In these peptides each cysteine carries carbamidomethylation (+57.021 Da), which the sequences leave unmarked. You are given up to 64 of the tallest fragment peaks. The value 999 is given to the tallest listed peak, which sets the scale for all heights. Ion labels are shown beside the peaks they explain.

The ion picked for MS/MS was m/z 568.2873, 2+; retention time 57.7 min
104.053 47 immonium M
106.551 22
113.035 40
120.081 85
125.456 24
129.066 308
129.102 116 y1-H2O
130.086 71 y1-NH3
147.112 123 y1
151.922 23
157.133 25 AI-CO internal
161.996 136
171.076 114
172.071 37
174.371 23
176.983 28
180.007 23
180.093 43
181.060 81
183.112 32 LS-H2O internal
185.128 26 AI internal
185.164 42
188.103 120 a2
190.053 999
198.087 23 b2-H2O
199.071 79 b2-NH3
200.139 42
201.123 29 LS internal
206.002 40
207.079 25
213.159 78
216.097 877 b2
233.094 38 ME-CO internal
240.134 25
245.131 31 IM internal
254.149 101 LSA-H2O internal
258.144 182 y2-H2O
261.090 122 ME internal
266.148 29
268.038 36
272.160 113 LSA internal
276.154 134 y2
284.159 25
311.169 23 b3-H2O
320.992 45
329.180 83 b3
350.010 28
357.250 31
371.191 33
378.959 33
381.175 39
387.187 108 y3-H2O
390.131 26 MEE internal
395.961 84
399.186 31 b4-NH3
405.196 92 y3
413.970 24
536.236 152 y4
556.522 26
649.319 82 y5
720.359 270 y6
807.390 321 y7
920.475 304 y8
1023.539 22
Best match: TNLSAIMEEK
Certainty: firm, 99%
Elemental formula: C47H82N12O18S
Mass error: +0.9 ppm
Explained intensity: 58%
Bonds covered: 8 of 9
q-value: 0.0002
Neutral mass: 1134.560 Da

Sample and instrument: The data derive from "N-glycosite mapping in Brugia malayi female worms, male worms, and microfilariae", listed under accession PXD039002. The sample under study is from Brugia malayi. The sample: material: whole worms; time: adult female; treatment: PNGase F deglycosylation in 18O water; extract: total tryptic peptides (no enrichment). The proteins were cleaved with trypsin. The spectra come from Q Exactive, and fragmentation was by HCD.